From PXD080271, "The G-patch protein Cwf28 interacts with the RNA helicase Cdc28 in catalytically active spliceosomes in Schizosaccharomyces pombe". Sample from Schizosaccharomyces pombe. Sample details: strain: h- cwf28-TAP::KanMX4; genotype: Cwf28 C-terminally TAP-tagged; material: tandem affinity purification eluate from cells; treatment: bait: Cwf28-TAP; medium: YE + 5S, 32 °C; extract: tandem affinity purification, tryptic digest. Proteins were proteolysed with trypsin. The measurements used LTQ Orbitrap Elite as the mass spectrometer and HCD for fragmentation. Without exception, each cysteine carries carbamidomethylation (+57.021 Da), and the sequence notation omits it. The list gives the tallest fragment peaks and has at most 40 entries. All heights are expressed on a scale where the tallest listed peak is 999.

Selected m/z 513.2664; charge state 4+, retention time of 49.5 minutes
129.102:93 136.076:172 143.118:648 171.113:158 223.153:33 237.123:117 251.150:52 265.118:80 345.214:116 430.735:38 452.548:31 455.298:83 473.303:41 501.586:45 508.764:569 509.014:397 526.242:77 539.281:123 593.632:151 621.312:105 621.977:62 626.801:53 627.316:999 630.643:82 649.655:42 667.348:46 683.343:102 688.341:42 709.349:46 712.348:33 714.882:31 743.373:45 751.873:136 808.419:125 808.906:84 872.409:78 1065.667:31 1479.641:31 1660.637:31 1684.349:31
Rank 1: GLTYLHLDYNCNLKPTK (prob. 99%)
Molecular formula: C92H144N24O27S
Precursor error: +0.6 ppm
Matched intensity: 83%
Bonds covered: 9 of 16
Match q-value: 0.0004
Protein: Pre-mRNA-splicing factor spp42 (spp42, O14187)
Protein positions: 535-551
Protein's organism: Schizosaccharomyces pombe
Order not fixed by the main ion series: G1-L2, D8-N10, C11-L13, P15-K17
Assigned peaks:
129.10 → y1-H2O
136.08 → imm Y
143.12 → a2
171.11 → b2
223.15 → LH-CO internal
237.12 → TY-CO internal
251.15 → LH internal
265.12 → TY internal
345.21 → y3
430.74 → y7++
455.30 → y4-H2O
473.30 → y4
501.59 → y12+++
508.76 → prec-H2O++++
509.01 → prec-NH3++++
539.28 → y13+++
593.63 → y14+++
626.80 → y10++
627.32 → y15+++
667.35 → b6-H2O
683.34 → y11++
751.87 → y12++
808.42 → y13++